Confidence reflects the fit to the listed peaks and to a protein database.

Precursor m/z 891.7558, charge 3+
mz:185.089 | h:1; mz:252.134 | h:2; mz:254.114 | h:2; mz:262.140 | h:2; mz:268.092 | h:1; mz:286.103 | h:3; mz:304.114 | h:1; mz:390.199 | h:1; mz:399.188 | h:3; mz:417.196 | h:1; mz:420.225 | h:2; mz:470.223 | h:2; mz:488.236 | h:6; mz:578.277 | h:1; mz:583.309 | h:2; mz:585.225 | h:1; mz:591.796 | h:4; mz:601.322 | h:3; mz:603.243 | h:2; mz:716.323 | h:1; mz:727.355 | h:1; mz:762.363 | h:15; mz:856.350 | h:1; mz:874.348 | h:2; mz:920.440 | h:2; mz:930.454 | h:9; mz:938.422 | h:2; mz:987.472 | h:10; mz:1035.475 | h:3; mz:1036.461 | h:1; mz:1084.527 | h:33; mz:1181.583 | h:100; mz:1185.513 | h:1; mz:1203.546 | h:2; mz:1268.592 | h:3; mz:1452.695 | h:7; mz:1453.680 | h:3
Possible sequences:
1) DTSLALGSGSTSGSPSSPPGPAPSTSGADK 0.90
Modifications: none
Chemical formula: C109H177N31O47
Monoisotopic mass: 2672.2413 Da
Source protein: Nudix hydrolase domain-containing protein (SMACR_07688, A0A8S9A2U0)
Species: Sordaria macrospora
Neutral mass: 2672.246 Da
Order not fixed by the main ion series: D1-S3, G7-S14, P15-S17, P21-A22, P23-S24, T25-S26, G27-A28, D29-K30
Explained peaks:
m/z 252.134: int PPG
m/z 262.140: y2
m/z 286.103: b3-H2O
m/z 304.114: b3
m/z 390.199: y4
m/z 399.188: b4-H2O
m/z 417.196: b4
m/z 420.225: int PPGPA
m/z 470.223: b5-H2O
m/z 488.236: b5
m/z 578.277: y6
m/z 583.309: b6-H2O
m/z 601.322: b6
m/z 727.355: b8-H2O
m/z 762.363: y8
m/z 930.454: y10
m/z 987.472: y11
m/z 1084.527: y12
m/z 1181.583: y13
m/z 1203.546: b14-H2O
m/z 1452.695: y16

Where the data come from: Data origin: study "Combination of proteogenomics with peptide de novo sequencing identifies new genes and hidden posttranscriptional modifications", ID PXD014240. Sample organism: Sordaria macrospora. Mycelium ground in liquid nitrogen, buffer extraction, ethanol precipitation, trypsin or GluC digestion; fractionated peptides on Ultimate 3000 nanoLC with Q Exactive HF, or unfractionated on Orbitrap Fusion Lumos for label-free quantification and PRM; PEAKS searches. The sample: strain: R19027 (wild type); genotype: wild type; genome: PRJNA391581; material: mycelium; time: 7 days; medium: BMM liquid medium; method: trypsin digestion, pH 8. The protease used was trypsin.